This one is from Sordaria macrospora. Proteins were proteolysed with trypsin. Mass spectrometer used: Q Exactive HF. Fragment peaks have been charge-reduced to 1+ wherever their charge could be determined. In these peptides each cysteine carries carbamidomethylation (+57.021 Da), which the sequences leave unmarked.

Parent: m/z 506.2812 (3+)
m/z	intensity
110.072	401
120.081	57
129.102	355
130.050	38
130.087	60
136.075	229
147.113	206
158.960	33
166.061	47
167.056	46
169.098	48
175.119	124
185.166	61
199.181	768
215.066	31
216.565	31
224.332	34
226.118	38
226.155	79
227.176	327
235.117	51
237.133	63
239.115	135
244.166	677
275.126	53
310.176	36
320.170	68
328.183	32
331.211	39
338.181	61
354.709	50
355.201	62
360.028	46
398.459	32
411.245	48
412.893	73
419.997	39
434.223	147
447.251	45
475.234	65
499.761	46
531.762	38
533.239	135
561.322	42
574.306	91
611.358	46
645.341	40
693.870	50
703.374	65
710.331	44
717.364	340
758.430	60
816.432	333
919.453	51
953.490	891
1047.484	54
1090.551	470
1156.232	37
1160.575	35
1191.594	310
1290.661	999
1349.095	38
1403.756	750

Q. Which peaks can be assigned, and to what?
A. 147.113 y1 +K; 244.166 y2 +P; 533.239 y4 +CE; 717.364 y6 +AL; 816.432 y7 +V; 953.490 y8 +H; 1090.551 y9 +H; 1191.594 y10 +T; 1290.661 y11 +V; 1403.756 y12 +L; 227.176 b2 +IL; 129.102 y1-H2O; 130.087 y1-NH3; 226.155 y2-H2O; 355.201 y3-H2O; 693.870 y12-NH3++; 199.181 a2; 237.133 internal-HV; 239.115 internal-TH; 275.126 internal-HH; 320.170 internal-VTH-H2O; 338.181 internal-VTH; 110.072 immonium H

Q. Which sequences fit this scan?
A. ILVTHHVALCEPK [firm, 99%]